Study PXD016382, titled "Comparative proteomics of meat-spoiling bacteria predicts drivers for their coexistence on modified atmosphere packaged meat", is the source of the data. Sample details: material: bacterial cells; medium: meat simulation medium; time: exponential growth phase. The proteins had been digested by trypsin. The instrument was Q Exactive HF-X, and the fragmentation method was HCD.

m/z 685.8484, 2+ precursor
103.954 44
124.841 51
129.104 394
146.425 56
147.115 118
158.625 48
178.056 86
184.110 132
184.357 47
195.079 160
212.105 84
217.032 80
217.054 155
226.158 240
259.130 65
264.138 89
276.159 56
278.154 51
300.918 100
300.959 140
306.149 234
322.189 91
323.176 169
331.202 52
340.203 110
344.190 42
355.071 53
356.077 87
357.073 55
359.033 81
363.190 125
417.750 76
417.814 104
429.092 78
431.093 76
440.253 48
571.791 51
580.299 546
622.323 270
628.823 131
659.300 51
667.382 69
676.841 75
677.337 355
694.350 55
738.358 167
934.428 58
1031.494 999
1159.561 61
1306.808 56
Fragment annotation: 147.115 (y(1)), 276.159 (y(2)), 363.190 (y(3)), 677.337 (y(5)), 934.428 (y(7)), 1031.494 (y(8)), 1159.561 (y(9)), 580.299 (y(9) 2+), 628.823 (y(10) 2+), 212.105 (b(2)), 340.203 (b(3)), 694.350 (b(6)), 129.104 (y(1)-H2O), 259.130 (y(2)-NH3), 571.791 (y(9)-NH3 2+), 195.079 (b(2)-NH3), 322.189 (b(3)-H2O), 323.176 (b(3)-NH3), 184.110 (a(2)), 676.841 (prec-H2O 2+), 226.158 (internal PK)
Match: NPKPQEWQSEK (0.99)
Modifications: none | Monoisotopic mass: 1369.6626 Da | Explained intensity: 62% | Bonds covered: 8 of 10 | Protein match: Anaerobic ribonucleoside-triphosphate reductase-activating protein (nrdG, A0AAW9K8H6) | Position in protein: 3-13 | Precursor neutral mass: 1369.682 Da